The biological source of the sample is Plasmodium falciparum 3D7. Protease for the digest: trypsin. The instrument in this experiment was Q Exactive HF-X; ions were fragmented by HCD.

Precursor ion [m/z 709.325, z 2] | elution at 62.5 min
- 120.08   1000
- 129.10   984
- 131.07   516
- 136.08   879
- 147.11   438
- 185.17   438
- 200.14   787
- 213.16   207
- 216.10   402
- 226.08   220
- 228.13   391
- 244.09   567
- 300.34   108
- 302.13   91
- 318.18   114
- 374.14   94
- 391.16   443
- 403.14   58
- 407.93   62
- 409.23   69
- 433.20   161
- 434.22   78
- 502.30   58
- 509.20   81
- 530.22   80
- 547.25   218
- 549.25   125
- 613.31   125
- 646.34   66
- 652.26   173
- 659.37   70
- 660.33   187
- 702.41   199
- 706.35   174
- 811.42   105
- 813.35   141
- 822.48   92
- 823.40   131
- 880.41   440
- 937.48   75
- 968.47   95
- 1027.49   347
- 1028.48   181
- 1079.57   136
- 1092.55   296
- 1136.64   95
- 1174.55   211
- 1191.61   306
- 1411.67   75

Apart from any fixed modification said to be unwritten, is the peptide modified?
None.

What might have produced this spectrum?
NEFFGYLNGDNK
Match probability: 99%

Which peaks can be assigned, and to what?
y1 (147.11), y4 (433.20), y5 (547.25), y6 (660.33), y7 (823.40), y8 (880.41), y9 (1027.49), y10 (1174.55), b2 (244.09), b3 (391.16), y1-18 (129.10), y5-17 (530.22), b2-18 (226.08), b3-17 (374.14), a2 (216.10), internal-LN-28 (200.14), internal-LN (228.13), imm(F) (120.08), imm(Y) (136.08)

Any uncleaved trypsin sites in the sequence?
The peptide contains none.

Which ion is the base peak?
The m/z 120.08 peak is imm(F), meaning the immonium ion of phenylalanine.